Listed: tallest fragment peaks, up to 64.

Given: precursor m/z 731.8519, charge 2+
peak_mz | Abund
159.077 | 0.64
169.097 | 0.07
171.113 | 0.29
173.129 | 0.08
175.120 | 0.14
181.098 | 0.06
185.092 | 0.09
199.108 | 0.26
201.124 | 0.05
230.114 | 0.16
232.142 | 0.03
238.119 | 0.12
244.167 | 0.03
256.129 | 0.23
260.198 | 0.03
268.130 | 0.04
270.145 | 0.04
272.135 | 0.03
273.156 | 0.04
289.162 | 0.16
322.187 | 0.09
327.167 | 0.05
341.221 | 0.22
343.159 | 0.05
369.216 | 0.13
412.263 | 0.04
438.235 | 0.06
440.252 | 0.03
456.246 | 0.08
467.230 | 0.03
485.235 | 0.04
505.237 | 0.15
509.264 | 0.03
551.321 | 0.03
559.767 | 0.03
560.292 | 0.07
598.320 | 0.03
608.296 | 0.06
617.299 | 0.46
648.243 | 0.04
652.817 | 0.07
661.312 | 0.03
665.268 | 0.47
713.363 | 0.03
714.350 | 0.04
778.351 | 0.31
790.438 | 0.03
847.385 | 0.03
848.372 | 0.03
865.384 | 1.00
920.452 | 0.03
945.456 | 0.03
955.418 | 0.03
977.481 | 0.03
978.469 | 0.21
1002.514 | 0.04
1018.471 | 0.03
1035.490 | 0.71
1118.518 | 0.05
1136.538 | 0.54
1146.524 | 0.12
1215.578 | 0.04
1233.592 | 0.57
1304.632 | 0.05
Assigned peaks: 865.38 = y7+, 1035.49 = y9+, 159.08 = b2+, 1233.59 = y11+, 1136.54 = y10+, 665.27 = y5+, 617.30 = y11++, 778.35 = y6+, 171.11 = int GL, 199.11 = int PT, 256.13 = int PTG, 978.47 = y8+, 289.16 = y2+, 230.11 = b3+, 505.24 = y4+, 175.12 = y1+, 369.22 = int PTGL, 238.12 = int PTG-H2O, 456.25 = int PTGLS, 173.13 = int LS-CO, 169.10 = int AP, 652.82 = y12++, 181.10 = int PT-H2O, 608.30 = y11-H2O++, 327.17 = b4+, 1304.63 = y12+, 201.12 = int LS, 1118.52 = y10-H2O+, 1215.58 = y11-H2O+, 648.24 = y5-NH3+, 270.15 = int APT, 485.24 = b6+, 598.32 = b7+, 559.77 = y10-H2O++, 272.14 = y2-NH3+, 1018.47 = y9-NH3+, 467.23 = b6-H2O+
Call: SAAPTGLSIC[Carbamidomethyl]SENR (0.99)
Mods: carbamidomethylation on C10
Chemical formula: C58H99N19O23S
Theoretical neutral mass: 1461.6882 Da
Cleavages seen: 11 of 13
Termini: one end was not made by the enzyme
Order not shown by the fragments: S1-A2, S11-E12

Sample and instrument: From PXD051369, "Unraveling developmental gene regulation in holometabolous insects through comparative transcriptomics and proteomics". This sample is of Bombyx mori origin. Recorded for this sample: material: whole animal; time: egg, freshly laid (white); stage: egg. Enzyme: trypsin. MS/MS on Orbitrap Exploris 480, fragmentation by HCD.